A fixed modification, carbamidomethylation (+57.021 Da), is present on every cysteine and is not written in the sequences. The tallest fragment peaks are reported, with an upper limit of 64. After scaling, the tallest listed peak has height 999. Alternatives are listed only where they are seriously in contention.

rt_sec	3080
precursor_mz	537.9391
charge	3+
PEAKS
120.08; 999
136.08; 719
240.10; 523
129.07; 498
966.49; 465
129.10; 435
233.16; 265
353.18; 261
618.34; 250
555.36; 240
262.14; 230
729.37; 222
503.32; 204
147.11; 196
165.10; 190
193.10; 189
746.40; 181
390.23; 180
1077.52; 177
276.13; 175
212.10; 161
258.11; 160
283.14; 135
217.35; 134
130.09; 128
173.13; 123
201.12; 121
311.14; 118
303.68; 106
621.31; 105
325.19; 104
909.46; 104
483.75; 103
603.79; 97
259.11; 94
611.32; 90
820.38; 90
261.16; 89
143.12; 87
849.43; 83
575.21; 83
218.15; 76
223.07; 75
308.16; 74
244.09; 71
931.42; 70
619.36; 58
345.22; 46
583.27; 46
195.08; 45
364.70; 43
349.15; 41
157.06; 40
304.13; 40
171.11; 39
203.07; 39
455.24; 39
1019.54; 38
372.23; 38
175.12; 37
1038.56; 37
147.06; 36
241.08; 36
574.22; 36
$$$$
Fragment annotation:
y1	147.11
y2	262.14
y3	390.23
y4	503.32
y5	618.34
y6	746.40
y7	909.46
y7(2+)	455.24
y8	966.49
y8(2+)	483.75
y10(2+)	621.31
b2	258.11
y1-18	129.10
y1-17	130.09
y3-18	372.23
y6-17	729.37
y6-18(2+)	364.70
y9-17	1077.52
b2-18	240.10
b2-17	241.08
b3-18	353.18
int(LF-28)	233.16
int(QD)	244.09
int(LF)	261.16
int(FQ)	276.13
int(QGY)	349.15
Imm-F	120.08
Imm-Y	136.08
Suggested sequence: EQLFQGYQDLKDK
Est. probability: 99%
Modified residues: none
Calculated mass: 1610.7940 Da
Share of listed intensity explained: 64%
Bond coverage: 10 of 12
Source protein: Diaminopimelate decarboxylase (IGS65_000180, A0AAX1K2E6)
Residues whose order the peaks leave open: E1-Q2, F4-Q5

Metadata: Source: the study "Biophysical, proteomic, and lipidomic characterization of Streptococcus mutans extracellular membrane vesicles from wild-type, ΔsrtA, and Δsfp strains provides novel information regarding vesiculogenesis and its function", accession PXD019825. Source species: Streptococcus mutans serotype C. Sample details: material: cytoplasmic membrane; medium: Terleckyj defined medium; genotype: wild type. Proteins were cut into peptides with trypsin. Instrument for these spectra: Q Exactive HF.